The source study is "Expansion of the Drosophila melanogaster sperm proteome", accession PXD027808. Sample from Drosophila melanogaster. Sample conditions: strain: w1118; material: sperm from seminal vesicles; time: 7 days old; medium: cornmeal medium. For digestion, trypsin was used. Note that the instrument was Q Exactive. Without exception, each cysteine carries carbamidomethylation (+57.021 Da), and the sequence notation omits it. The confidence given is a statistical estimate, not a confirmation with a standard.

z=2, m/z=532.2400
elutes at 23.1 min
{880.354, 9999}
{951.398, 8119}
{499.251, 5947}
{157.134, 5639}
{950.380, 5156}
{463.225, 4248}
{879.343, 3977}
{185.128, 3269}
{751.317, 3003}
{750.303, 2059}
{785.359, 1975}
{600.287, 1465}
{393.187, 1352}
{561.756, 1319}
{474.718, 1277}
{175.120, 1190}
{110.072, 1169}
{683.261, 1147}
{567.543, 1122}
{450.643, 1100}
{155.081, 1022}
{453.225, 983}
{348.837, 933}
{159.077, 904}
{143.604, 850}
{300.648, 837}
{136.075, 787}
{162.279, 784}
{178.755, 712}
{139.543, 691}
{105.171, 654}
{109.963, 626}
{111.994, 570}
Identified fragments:
| m/z | ion |
|---|---|
| 157.134 | a2 |
| 185.128 | b2 |
| 499.251 | b5 |
| 750.303 | y6 |
| 879.343 | y7 |
| 950.380 | y8 |
First choice: IAEANCEEK
How sure: very likely, 95%
Modified residues: only the fixed ones
Monoisotopic mass: 1062.4652 Da
Precursor error: +0.3 ppm
Protein match: Axoneme-associated protein mst101(2) (mst101(2), A1Z9G6)
Position in protein: 596-604
Organism: Drosophila melanogaster
Residues the ladder does not order: A4-N5, C6-K9